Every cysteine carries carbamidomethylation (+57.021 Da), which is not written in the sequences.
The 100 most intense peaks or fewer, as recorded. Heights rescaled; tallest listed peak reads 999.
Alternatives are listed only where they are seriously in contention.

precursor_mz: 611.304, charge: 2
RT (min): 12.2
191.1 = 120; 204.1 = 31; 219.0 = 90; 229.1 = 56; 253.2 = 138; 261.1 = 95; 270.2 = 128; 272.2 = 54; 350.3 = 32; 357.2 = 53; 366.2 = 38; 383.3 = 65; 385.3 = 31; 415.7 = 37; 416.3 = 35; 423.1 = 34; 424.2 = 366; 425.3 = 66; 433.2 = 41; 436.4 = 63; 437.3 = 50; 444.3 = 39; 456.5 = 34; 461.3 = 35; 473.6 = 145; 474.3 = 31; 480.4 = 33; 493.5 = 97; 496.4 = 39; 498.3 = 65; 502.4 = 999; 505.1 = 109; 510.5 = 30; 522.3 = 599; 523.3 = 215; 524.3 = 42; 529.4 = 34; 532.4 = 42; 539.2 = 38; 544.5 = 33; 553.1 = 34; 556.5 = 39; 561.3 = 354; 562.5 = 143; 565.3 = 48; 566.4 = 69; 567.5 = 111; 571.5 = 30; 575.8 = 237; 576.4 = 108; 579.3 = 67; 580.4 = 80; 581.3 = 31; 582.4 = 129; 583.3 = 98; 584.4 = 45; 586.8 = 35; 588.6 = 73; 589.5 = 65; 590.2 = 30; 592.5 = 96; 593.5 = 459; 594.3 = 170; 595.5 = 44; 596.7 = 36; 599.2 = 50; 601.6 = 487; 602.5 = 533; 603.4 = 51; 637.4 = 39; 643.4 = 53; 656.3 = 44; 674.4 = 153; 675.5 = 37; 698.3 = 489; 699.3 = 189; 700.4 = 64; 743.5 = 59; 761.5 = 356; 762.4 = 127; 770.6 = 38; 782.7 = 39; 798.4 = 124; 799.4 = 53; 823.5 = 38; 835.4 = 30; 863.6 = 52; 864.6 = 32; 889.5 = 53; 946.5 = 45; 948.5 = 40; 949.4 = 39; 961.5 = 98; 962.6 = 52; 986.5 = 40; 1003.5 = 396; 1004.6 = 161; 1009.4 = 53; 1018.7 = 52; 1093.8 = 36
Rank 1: AFGGQSIHYGGK (0.99)
Molecular formula: C55H80N16O16 | Explained intensity: 42% | Cleavages seen: 10 of 11 | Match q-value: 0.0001 | Taxon: Trypanosoma brucei | Stretches of unproven order: G11-K12
Annotation:
mz,ion
502.4,y10++
602.5,parent-H2O++
1003.5,y10+
424.2,y4+
761.5,y7+
561.3,y5+
575.8,y11++
1004.6,y10+ iso1
674.4,y6+
762.4,y7+ iso1
798.4,b8+
191.1,a2+
961.5,b9+
261.1,y3+
219.0,b2+
425.3,y4+ iso1
889.5,y8+
643.4,b7-H2O+
799.4,b8+ iso1
962.6,b9+ iso1
946.5,y9+
433.2,a5+
986.5,y10-NH3+
675.5,y6+ iso1
461.3,b5+
204.1,y2+

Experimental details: Biological source: Trypanosoma brucei brucei TREU927. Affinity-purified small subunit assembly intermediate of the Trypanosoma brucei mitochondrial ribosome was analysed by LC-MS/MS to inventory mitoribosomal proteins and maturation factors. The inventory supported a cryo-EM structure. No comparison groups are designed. The proteins underwent trypsin digestion. Instrument | LTQ Orbitrap Elite. Expect fragment mass errors of up to 0.5 m/z.